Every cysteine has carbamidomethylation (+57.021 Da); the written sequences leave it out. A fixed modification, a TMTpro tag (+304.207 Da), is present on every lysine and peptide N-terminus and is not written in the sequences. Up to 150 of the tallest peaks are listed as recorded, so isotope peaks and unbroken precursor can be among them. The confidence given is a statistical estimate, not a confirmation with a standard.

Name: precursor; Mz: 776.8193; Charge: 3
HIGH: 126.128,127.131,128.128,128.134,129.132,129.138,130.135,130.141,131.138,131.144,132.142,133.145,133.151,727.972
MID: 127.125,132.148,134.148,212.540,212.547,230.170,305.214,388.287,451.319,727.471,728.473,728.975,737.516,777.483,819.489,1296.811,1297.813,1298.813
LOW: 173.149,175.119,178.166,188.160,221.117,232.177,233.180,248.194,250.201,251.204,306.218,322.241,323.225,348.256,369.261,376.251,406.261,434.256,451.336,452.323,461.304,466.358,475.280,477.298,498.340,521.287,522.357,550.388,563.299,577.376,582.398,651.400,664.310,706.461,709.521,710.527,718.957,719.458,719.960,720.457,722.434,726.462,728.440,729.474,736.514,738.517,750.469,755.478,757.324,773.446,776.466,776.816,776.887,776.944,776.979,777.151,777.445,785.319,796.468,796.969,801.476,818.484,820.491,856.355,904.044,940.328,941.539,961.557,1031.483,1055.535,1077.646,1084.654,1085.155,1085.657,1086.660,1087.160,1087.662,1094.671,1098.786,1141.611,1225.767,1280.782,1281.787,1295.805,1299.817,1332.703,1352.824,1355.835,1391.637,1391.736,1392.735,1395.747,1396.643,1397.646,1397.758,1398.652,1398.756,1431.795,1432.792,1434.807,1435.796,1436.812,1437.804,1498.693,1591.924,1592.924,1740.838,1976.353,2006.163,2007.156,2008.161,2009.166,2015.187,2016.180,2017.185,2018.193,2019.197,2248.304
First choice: KPENKPAEAK
Estimated confidence: very strong, 99%
Modified residues: only the fixed ones; Monoisotopic mass: 2327.4319 Da; Share of listed intensity explained: 67%; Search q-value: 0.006; Organism: Rattus norvegicus
Assigned peaks:
126.128  reporter ion
127.125  reporter ion
127.131  reporter ion
128.128  reporter ion
128.134  reporter ion
129.132  reporter ion
129.138  reporter ion
130.135  reporter ion
130.141  reporter ion
131.138  reporter ion
131.144  reporter ion
132.142  reporter ion
132.148  reporter ion
133.145  reporter ion
133.151  reporter ion
134.148  reporter ion
305.214  whole tag
306.218  whole tag iso1
369.261  b1++
451.319  y1+
452.323  y1+ iso1
522.357  y2+
651.400  y3+
709.521  a1+
710.527  a1+ iso1
722.434  y4+
737.516  b1+
738.517  b1+ iso1
755.478  b5++
773.446  int. PENK
776.816  p+++
796.468  y9++
796.969  y9++ iso1
801.476  y5-H2O+
819.489  y5+
820.491  y5+ iso1
904.044  b8++
941.539  int. PENKPA
1077.646  b4+
1591.924  y9+
1592.924  y9+ iso1

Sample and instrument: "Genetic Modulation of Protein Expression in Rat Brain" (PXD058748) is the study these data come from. Sample species: Rattus norvegicus. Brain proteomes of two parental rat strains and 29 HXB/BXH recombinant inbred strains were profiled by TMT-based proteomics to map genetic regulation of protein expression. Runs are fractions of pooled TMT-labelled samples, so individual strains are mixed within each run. Conditions of this sample: material: whole brain. Digestion: trypsin. Spectra from Orbitrap Fusion, fragmentation method HCD.